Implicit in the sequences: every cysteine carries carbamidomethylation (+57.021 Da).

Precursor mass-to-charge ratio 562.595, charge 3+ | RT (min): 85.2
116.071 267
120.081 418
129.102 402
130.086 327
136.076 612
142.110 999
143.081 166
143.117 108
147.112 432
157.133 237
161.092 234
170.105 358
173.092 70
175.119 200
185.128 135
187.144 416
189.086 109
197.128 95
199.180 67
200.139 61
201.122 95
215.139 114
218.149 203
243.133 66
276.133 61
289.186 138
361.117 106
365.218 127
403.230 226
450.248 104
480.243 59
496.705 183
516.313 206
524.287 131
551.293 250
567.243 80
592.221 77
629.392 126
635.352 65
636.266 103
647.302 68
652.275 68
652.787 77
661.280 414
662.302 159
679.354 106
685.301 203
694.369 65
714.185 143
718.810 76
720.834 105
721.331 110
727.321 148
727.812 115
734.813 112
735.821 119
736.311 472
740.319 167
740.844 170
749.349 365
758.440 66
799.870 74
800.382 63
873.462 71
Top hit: STGFALVYDTLDFAK, carrying a calcium ion in place of two protons (+37.947 Da) at an undetermined site (0.90)
Protein: 40S ribosomal protein S24 (100122507, A0A7M7G9D2) | Position in protein: 68-82
Fragment annotation: 136.08 [imm(Y)], 147.11 [y1], 120.08 [imm(F)], 129.10 [y1-H2O], 749.35 [y13(2+)], 130.09 [y1-NH3], 161.09 [a2], 218.15 [y2], 496.71 [y8-H2O(2+)], 740.84 [y13-NH3(2+)], 365.22 [y3], 721.33 [y12(2+) isotope], 189.09 [b2], 720.83 [y12(2+)], 201.12 [y2-NH3], 799.87 [y14(2+)], 647.30 [y11(2+)], 694.37 [y6], 200.14 [y2-H2O], 276.13 [int. GFA], 480.24 [y4]

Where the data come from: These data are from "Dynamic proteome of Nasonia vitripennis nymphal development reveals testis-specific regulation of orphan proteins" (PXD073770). This sample is of Nasonia vitripennis origin. Proteins were cut into peptides with trypsin. The instrument was Q Exactive HF.